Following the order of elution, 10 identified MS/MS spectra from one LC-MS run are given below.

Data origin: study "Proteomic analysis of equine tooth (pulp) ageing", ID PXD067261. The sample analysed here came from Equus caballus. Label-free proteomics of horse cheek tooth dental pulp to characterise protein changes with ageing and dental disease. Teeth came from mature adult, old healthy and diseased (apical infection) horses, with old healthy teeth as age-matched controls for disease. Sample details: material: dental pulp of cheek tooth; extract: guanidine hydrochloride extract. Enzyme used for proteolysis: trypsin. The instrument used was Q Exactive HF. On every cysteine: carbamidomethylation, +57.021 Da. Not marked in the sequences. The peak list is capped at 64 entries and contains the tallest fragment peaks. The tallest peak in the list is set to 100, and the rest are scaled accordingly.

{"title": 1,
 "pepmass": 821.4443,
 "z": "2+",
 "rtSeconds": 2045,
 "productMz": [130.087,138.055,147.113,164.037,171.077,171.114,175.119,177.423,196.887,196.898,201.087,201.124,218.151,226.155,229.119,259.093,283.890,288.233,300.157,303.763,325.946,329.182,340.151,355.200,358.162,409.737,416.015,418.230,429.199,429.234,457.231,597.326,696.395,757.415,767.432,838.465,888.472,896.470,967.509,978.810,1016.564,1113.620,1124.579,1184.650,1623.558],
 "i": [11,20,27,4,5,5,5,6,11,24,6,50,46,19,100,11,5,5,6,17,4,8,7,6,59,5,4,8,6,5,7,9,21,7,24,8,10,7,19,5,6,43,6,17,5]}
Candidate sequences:
  VEEVAPKEELVAEAK via the M+1 peak, very strong
Fragment matches: 130.087 -> y(1)-NH3 | 147.113 -> y(1) | 171.114 -> internal VA | 201.087 -> internal AE | 201.124 -> a(2) | 218.151 -> y(2) | 226.155 -> internal PK | 229.119 -> b(2) | 259.093 -> internal EE | 300.157 -> internal EVA | 329.182 -> y(3)-H2O | 340.151 -> b(3)-H2O | 355.200 -> internal PKE | 358.162 -> b(3) | 418.230 -> y(4) | 429.199 -> internal EEVA | 429.234 -> a(4) | 457.231 -> b(4) | 597.326 -> internal PKEEL | 696.395 -> internal PKEELV | 888.472 -> y(8) | 1016.564 -> y(9) | 1113.620 -> y(10) | 1124.579 -> b(10) | 1184.650 -> y(11)

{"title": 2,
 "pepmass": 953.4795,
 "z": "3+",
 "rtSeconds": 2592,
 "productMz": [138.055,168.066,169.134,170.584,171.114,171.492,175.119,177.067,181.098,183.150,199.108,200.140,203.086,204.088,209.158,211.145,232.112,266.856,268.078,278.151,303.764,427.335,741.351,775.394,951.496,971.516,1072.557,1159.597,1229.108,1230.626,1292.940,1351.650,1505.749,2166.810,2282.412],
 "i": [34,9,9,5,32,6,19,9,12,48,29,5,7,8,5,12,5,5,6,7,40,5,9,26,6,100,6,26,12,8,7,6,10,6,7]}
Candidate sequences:
  MAPTPIPTRSPSDSSTASTPVTEQIER via the M+2 peak, strong
Fragment matches: 175.119 -> y(1) | 203.086 -> b(2) | 775.394 -> y(6) | 971.516 -> y(8) | 1072.557 -> y(9) | 1159.597 -> y(10) | 1230.626 -> y(11) | 1351.650 -> b(13) | 1505.749 -> y(14)

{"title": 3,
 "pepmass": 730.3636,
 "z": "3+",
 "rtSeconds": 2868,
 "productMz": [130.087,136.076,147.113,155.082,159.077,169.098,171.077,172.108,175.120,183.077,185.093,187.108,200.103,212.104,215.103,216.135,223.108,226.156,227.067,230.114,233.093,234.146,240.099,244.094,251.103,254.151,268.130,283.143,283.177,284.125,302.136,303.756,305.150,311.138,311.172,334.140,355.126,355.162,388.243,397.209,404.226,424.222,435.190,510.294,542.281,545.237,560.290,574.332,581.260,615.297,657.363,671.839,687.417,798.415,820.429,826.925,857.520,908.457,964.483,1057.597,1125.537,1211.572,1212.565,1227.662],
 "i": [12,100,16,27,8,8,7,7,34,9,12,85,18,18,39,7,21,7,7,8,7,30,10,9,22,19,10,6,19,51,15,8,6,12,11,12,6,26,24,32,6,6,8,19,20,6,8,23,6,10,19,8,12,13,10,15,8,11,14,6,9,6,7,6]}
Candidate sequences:
  DVSAYGPGVISPAVAEDGDGRR via the M+1 peak, strong
Fragment matches: 136.076 -> immonium Y | 155.082 -> internal GP | 159.077 -> internal SA | 169.098 -> internal PA | 175.120 -> y(1) | 185.093 -> internal SP | 187.108 -> a(2) | 212.104 -> internal GPG | 215.103 -> b(2) | 254.151 -> internal PGV | 284.125 -> b(3)-H2O | 302.136 -> b(3) | 311.172 -> internal GPGV | 355.162 -> b(4)-H2O | 388.243 -> y(3) | 542.281 -> y(5)-H2O | 560.290 -> y(5) | 615.297 -> y(12) 2+ | 671.839 -> y(13) 2+ | 798.415 -> y(16) 2+ | 826.925 -> y(17) 2+ | 908.457 -> y(18) 2+ | 1211.572 -> y(12)-H2O | 1212.565 -> y(12)-NH3

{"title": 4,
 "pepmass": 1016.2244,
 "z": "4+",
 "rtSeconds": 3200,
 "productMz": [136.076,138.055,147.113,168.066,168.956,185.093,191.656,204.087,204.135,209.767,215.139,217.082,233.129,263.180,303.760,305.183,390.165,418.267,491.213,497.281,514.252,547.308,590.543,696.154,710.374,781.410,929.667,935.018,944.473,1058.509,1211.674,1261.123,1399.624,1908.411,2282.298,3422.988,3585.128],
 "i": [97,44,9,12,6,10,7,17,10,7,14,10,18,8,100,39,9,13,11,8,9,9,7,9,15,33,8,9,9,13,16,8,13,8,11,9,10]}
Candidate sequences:
  TDITTKSPSDSSYPYETIEKTTESPEDGGYAYEITGK via the M+1 peak, strong
Fragment matches: 136.076 -> immonium Y | 147.113 -> y(1) | 185.093 -> internal SP | 204.135 -> y(2) | 215.139 -> internal IT | 217.082 -> b(2) | 305.183 -> y(3) | 390.165 -> internal PYE | 418.267 -> y(4) | 491.213 -> internal PYET | 514.252 -> b(5)-H2O | 547.308 -> y(5) | 710.374 -> y(6) | 781.410 -> y(7) | 944.473 -> y(8) | 1058.509 -> y(10) | 1399.624 -> y(13)

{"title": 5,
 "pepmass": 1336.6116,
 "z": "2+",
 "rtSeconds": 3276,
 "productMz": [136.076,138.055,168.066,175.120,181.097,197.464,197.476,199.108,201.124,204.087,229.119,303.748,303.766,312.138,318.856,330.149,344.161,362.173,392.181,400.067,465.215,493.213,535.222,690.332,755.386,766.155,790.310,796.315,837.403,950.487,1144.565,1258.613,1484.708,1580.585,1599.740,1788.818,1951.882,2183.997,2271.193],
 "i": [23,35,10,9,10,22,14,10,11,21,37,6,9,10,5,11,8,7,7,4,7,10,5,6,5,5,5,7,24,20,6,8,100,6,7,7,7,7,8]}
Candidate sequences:
  VEYPTMYSTDPENGHLFNCIQR via the M+1 peak, strong
Fragment matches: 136.076 -> immonium Y | 175.120 -> y(1) | 181.097 -> internal PT-H2O | 199.108 -> internal PT | 201.124 -> a(2) | 229.119 -> b(2) | 312.138 -> internal PTM-H2O | 330.149 -> internal PTM | 344.161 -> internal YPT-H2O | 362.173 -> internal YPT | 392.181 -> b(3) | 493.213 -> internal YPTM | 690.332 -> y(5) | 837.403 -> y(6) | 950.487 -> y(7) | 1144.565 -> y(9) | 1258.613 -> y(10) | 1484.708 -> y(12) | 1599.740 -> y(13)

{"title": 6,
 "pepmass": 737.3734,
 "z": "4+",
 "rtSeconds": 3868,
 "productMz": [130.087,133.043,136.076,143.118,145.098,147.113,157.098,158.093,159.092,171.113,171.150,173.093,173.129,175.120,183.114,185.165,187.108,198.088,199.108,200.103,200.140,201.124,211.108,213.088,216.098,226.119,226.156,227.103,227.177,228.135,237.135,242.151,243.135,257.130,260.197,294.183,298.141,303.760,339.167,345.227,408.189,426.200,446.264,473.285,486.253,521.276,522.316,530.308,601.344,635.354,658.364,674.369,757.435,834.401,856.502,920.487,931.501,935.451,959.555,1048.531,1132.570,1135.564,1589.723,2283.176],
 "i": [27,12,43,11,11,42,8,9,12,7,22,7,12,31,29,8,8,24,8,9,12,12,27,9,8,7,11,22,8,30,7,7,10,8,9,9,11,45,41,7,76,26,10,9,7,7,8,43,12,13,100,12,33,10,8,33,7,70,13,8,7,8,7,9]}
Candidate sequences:
  VSDSISTQYPVVDHEFDAVVVGAGGAGLR via the M+1 peak, strong
Fragment matches: 136.076 -> immonium Y | 158.093 -> y(1)-NH3 | 175.120 -> y(1) | 187.108 -> b(2) | 228.135 -> internal VGA | 242.151 -> internal AGL | 345.227 -> y(3) | 473.285 -> y(5) | 530.308 -> y(6) | 601.344 -> y(7) | 658.364 -> y(8) | 757.435 -> y(9) | 856.502 -> y(10) | 1135.564 -> b(21)-H2O 2+

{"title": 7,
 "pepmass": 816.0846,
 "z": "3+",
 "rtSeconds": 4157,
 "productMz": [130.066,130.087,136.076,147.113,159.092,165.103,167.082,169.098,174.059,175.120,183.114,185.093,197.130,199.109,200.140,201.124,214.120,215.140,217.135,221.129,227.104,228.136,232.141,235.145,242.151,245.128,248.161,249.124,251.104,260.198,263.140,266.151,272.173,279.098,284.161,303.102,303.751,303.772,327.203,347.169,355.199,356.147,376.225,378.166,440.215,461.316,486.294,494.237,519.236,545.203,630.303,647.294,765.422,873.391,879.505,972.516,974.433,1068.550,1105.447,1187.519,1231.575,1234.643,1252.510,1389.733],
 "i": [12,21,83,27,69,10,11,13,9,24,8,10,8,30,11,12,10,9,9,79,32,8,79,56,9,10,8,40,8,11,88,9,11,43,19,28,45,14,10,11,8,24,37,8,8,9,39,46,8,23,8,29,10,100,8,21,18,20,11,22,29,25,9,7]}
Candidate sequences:
  YVLLPASVNWASGLTPEQSCPR via the M+1 peak, strong
Fragment matches: 136.076 -> immonium Y | 159.092 -> immonium W | 175.120 -> y(1) | 235.145 -> a(2) | 245.128 -> b(2)-H2O | 263.140 -> b(2) | 272.173 -> y(2) | 355.199 -> internal PASV | 376.225 -> b(3) | 519.236 -> y(4) | 647.294 -> y(5) | 873.391 -> y(7) | 974.433 -> y(8) | 1231.575 -> y(11)

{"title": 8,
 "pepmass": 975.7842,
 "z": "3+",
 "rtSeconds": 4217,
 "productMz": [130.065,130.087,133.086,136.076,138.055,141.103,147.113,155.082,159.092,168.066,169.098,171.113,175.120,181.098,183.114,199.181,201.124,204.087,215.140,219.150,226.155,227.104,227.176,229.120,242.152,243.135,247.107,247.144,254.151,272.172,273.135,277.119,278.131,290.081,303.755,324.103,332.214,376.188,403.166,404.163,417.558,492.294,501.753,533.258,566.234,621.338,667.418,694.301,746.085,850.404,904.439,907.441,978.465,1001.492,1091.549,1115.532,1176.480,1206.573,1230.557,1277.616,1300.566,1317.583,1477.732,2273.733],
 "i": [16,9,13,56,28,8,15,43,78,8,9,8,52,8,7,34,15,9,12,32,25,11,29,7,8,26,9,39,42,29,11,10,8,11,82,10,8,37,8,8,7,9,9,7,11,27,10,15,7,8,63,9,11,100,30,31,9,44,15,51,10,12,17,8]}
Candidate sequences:
  ILYCELDGENVNWSDNPPLCEVMR via the M+2 peak, strong
Fragment matches: 136.076 -> immonium Y | 159.092 -> immonium W | 175.120 -> y(1) | 199.181 -> a(2) | 227.176 -> b(2) | 403.166 -> internal CEL | 694.301 -> y(5) | 904.439 -> y(7) | 1001.492 -> y(8) | 1115.532 -> y(9) | 1230.557 -> y(10) | 1300.566 -> y(11)-NH3 | 1317.583 -> y(11)

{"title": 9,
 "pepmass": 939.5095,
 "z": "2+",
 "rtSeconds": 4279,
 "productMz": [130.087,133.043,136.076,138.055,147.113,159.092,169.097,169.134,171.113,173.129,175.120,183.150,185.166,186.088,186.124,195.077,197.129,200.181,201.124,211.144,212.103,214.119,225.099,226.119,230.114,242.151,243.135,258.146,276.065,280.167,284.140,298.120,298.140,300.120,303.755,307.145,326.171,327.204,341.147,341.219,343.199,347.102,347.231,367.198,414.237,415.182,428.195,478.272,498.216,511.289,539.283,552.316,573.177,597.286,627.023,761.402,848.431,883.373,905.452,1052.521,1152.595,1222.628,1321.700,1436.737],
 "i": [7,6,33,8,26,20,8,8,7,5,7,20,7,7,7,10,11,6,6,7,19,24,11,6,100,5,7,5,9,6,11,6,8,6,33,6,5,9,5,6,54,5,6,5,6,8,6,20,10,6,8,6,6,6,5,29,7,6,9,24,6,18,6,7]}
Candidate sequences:
  TQLVNVAVFGSPWMTVK via the M+1 peak, strong
Fragment matches: 130.087 -> y(1)-NH3 | 147.113 -> y(1) | 159.092 -> immonium W | 171.113 -> internal VA | 173.129 -> internal TV-CO | 186.124 -> internal VN-CO | 201.124 -> internal TV | 212.103 -> b(2)-H2O | 214.119 -> internal VN | 230.114 -> b(2) | 242.151 -> internal QL | 284.140 -> internal PW | 326.171 -> b(3)-NH3 | 327.204 -> internal LVN | 341.219 -> internal QLV | 343.199 -> b(3) | 347.231 -> y(3) | 415.182 -> internal PWM | 428.195 -> internal GSPW | 478.272 -> y(4) | 539.283 -> b(5)-NH3 | 761.402 -> y(6) | 848.431 -> y(7) | 905.452 -> y(8) | 1052.521 -> y(9) | 1222.628 -> y(11) | 1321.700 -> y(12)

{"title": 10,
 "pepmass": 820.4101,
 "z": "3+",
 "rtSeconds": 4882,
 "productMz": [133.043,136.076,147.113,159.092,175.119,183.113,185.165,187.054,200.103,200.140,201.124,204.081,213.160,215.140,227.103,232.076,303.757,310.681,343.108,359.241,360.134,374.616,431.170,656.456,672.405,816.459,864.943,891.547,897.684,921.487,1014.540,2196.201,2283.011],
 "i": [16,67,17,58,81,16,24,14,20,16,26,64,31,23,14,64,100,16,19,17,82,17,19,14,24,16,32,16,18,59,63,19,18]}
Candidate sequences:
  CAQAWLSNQAAELERELEALR via the M+1 peak, strong
Fragment matches: 133.043 -> a(1) | 159.092 -> immonium W | 175.119 -> y(1) | 183.113 -> internal LS-H2O | 200.103 -> internal AQ | 201.124 -> internal LS | 204.081 -> a(2) | 232.076 -> b(2) | 343.108 -> b(3)-NH3 | 359.241 -> y(3) | 360.134 -> b(3) | 431.170 -> b(4) | 864.943 -> y(15) 2+ | 921.487 -> y(16) 2+ | 1014.540 -> y(17) 2+